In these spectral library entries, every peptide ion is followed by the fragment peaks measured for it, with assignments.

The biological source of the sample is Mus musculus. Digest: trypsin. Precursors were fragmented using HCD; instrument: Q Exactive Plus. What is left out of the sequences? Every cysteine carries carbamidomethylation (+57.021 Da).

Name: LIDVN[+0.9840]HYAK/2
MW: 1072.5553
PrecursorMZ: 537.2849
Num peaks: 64
84.045 4
84.081 7 immonium K-NH3
86.097 100 immonium L/I
101.071 2
102.055 5
110.072 37 immonium H
120.081 6
129.102 8 y(1)-H2O
130.086 3 y(1)-NH3
136.076 4 immonium Y
142.122 2
147.113 6 y(1)
155.093 5
171.149 2
175.119 13
185.165 9
187.107 3
187.144 5
199.180 54 a(2)
213.160 10
215.139 3
218.151 2 y(2)
225.098 2 internal-N[+0.9840]H-CO
227.175 10 b(2)
229.118 2 internal-ID
249.098 3
253.092 2 internal-N[+0.9840]H
266.125 4
282.109 3
301.130 4 internal-HY
312.228 2
342.164 3
342.203 7 b(3)
364.165 3
381.213 7 y(3)
416.156 3 internal-N[+0.9840]HY
430.237 3
467.188 6 internal-DVN[+0.9840]H
475.226 3
487.184 2
492.223 3
518.271 14 y(4)
546.261 9
549.282 3
602.258 2
615.286 3
630.251 4
633.298 11 y(5)
662.362 3
664.269 7
683.324 6
684.318 3
700.365 2
701.283 4
714.357 3
732.366 9 y(6)
763.334 5
796.407 2
813.349 2
829.383 7 y(7)-H2O
847.393 21 y(7)
859.466 5
862.408 4
960.475 3 y(8)
Match confidence: very strong